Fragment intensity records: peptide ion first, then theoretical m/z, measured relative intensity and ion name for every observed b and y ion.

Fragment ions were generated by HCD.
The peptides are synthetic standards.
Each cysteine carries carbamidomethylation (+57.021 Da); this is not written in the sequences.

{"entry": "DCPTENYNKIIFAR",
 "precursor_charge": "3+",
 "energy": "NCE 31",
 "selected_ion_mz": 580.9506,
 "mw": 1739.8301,
 "mzs": [175.119,246.156,276.065,393.224,506.309,512.801,569.822,619.393,634.343,684.867,733.394,747.488,861.531,1024.594,1138.637,1267.679,1368.727],
 "intensities": [5,3,24,12,18,1,6,12,11,20,100,4,7,4,5,3,2],
 "assignment": ["y1","y2","b2","y3","y4","y8++","y9++","y5","y10++","y11++","y12++","y6","y7","y8","y9","y10","y11"]}

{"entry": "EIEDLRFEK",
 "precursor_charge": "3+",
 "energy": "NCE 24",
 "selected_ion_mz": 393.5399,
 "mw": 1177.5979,
 "mzs": [147.113,243.134,276.155,290.166,346.708,404.222,423.224,468.743,525.285,579.325,692.409,807.436],
 "intensities": [13,2,1,6,60,57,3,100,5,2,3,3],
 "assignment": ["y1","b2","y2","y4++","y5++","y6++","y3","y7++","y8++","y4","y5","y6"]}

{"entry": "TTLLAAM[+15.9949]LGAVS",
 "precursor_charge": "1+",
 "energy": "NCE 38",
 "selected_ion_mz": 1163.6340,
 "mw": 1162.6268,
 "mzs": [203.103,205.118,316.187,429.271,500.308,571.345,718.380],
 "intensities": [51,8,100,43,41,38,11],
 "assignment": ["b2","y2","b3","b4","b5","b6","b7"]}

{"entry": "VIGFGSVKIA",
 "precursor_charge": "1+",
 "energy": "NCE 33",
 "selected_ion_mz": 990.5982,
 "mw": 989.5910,
 "mzs": [203.139,213.160,270.181,331.234,417.250,430.302,474.271,517.334,561.303,574.356,660.372,721.424,778.446,788.466,891.530,901.551],
 "intensities": [5,18,30,57,11,15,13,10,31,15,36,6,37,30,7,100],
 "assignment": ["y2","b2","b3","y3","b4","y4","b5","y5","b6","y6","b7","y7","y8","b8","y9","b9"]}

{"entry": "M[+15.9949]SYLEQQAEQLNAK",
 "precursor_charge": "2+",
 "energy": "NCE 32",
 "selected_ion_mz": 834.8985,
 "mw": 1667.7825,
 "mzs": [147.113,218.150,235.075,332.193,398.138,445.277,511.222,573.336,640.265,702.378,768.323,773.415,896.382,901.474,1029.532,1158.575,1271.659,1434.722,1521.754],
 "intensities": [8,12,63,31,100,24,11,20,7,24,4,38,3,27,31,51,30,9,3],
 "assignment": ["y1","y2","b2","y3","b3","y4","b4","y5","b5","y6","b6","y7","b7","y8","y9","y10","y11","y12","y13"]}

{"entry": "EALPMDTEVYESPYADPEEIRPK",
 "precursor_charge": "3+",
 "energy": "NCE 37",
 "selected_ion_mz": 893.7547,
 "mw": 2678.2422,
 "mzs": [201.087,244.166,314.171,400.267,434.748,513.351,642.393,657.838,701.354,771.436,868.489,983.516,1054.553,1217.616,1314.669,1401.701,1530.743,1693.807],
 "intensities": [35,5,1,5,11,13,10,4,2,7,100,10,8,4,16,9,3,4],
 "assignment": ["b2","y2","b3","y3","y7++","y4","y5","y11++","y12++","y6","y7","y8","y9","y10","y11","y12","y13","y14"]}

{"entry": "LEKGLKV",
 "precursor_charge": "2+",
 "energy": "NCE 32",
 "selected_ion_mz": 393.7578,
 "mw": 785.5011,
 "mzs": [118.086,243.134,246.181,272.694,335.218,337.216,416.287,428.250,541.334,544.382,669.429,673.424],
 "intensities": [40,30,57,7,6,7,40,49,18,100,9,71],
 "assignment": ["y1","b2","y2","y5++","b6++","y6++","y4","b4","b5","y5","b6","y6"]}

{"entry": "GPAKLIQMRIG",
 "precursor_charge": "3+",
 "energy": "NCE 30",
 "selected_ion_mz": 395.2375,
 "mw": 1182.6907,
 "mzs": [155.081,189.123,226.119,234.152,238.636,345.224,354.214,467.298,476.265,479.797,498.295,515.315,563.842,580.382,604.324,717.408,830.492,958.587],
 "intensities": [22,5,8,2,2,19,12,29,98,18,3,36,4,9,100,51,61,2],
 "assignment": ["b2","y2","b3","b5++","y4++","y3","b4","b5","y4","y8++","b9++","y9++","y10++","b6","y5","y6","y7","y8"]}

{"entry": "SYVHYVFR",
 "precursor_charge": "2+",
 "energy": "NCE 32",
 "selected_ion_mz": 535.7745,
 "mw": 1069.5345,
 "mzs": [175.119,251.103,322.187,350.171,361.193,410.727,421.256,487.230,492.259,584.319,650.293,721.378,749.362,820.446],
 "intensities": [13,50,8,2,94,27,26,9,6,98,5,100,2,43],
 "assignment": ["y1","b2","y2","b3","y5++","y6++","y3","b4","y7++","y4","b5","y5","b6","y6"]}